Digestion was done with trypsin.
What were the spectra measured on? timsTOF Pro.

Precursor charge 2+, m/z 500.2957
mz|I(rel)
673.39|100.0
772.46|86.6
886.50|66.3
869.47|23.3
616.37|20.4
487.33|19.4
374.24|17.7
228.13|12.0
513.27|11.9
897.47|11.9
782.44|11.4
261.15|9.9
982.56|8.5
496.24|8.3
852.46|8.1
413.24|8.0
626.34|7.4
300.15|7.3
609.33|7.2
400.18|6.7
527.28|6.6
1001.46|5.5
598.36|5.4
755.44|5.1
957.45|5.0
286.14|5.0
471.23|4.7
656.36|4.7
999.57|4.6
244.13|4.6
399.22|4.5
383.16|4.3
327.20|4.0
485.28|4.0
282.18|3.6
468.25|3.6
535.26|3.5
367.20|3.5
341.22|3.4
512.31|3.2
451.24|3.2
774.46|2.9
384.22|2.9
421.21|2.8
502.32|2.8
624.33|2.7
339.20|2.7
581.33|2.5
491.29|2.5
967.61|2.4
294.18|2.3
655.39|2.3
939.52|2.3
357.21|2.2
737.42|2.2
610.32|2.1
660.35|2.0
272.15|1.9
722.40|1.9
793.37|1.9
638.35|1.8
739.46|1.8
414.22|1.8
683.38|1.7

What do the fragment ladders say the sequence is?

The precursor is at m/z 500.2957, its charge is 2+, and its neutral mass is 998.577 Da.

y-ion series, C-terminus onward, starting at 19.018 (water plus a proton):
y2 261.15: +242.13 = a gap that could be E + L/I, or K + N
y3 374.24: +113.09 = L/I
y4 487.33: +113.09 = L/I
y5 616.37: +129.04 = E
y6 673.39: +57.02 = G
y7 772.46: +99.07 = V
y8 886.50: +114.04 = N
From the final y ion to the whole peptide (MH+): 113.08 = L/I

b ladder as read from the N-terminus, with a proton (1.007) as the base:
b2 228.13: +227.12 = a gap that could be A + R, or L/I + N, or Q + V
b3 327.20: +99.07 = V
b4 384.22: +57.02 = G
b5 513.27: +129.05 = E
b6 626.34: +113.07 = L/I
Difference between MH+ less water and the last b ion: 355.23 = a stretch that the mass alone does not identify

So far the sequence reads LNVGELL{242.13}, with masses in place of the unread parts. Leu and Ile weigh the same, so both are written L.

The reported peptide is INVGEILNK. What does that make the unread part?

- NK: calculated 242.138, observed 242.13
Its calculated mass is 998.576 Da, and the precursor gives 998.577.

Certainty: 99%
Peak identities:
228.13  b2
244.13  y2-NH3
261.15  y2
286.14  internal VGE
300.15  internal GEI
327.20  b3
341.22  internal ILN
357.21  y3-NH3
367.20  b4-NH3
374.24  y3
384.22  b4
399.22  internal VGEI
400.18  internal NVGE
413.24  internal GEIL
487.33  y4
491.29  p-H2O^2
496.24  b5-NH3
513.27  b5
598.36  y5-H2O
609.33  b6-NH3
616.37  y5
626.34  b6
656.36  y6-NH3
673.39  y6
722.40  b7-NH3
772.46  y7
869.47  y8-NH3
886.50  y8